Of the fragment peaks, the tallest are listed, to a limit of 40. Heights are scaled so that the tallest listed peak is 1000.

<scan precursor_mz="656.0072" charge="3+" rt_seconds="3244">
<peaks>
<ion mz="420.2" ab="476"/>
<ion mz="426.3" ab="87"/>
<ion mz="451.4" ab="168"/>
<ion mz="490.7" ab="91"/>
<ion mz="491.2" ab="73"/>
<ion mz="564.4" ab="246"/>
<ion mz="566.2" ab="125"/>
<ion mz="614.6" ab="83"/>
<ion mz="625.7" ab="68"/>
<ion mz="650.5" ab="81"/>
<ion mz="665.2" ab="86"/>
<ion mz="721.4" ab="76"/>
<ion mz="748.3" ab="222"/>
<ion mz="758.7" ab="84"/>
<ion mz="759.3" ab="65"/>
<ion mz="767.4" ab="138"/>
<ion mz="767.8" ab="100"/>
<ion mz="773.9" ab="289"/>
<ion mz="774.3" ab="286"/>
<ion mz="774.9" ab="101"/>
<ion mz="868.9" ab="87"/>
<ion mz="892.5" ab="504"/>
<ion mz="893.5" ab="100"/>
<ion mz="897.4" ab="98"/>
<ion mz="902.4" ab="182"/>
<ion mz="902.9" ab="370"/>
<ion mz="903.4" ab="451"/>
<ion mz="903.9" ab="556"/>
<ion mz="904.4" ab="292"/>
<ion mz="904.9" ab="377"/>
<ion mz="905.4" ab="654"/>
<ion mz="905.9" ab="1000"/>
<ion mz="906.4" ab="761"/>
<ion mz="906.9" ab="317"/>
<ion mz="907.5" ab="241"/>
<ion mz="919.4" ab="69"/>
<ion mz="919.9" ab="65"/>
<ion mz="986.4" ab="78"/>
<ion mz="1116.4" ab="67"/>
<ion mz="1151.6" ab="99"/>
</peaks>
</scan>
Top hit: [+304.2071]-DYC[+57.0215]NEEIMRK[+304.2071] 90%
Modified residues: a TMTpro tag on the N-terminus, carbamidomethylation on C3 and a TMTpro tag on K10
Precursor mass error: +2.7 ppm
Share of listed intensity explained: 15%
Order not fixed by the main ion series: Y2-E5, M8-R9
Peaks accounted for: b1+ 420.2, y4++ 426.3, y1+ 451.4, y5++ 490.7, b7++ 614.6, y3-NH3+ 721.4, b9++ 758.7, y9++ 773.9, b5+ 986.4

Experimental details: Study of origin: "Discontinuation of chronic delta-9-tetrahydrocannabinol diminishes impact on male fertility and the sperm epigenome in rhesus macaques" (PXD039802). This one is from Macaca mulatta. The sample: run type: fraction series; material: seminal fluid; mixed conditions: pre-THC, moderate THC, heavy THC and post-discontinuation samples plus pooled reference. The protease used was trypsin. The measurements were made on Orbitrap Fusion. The fragment scans are low resolution (about ±0.5 m/z).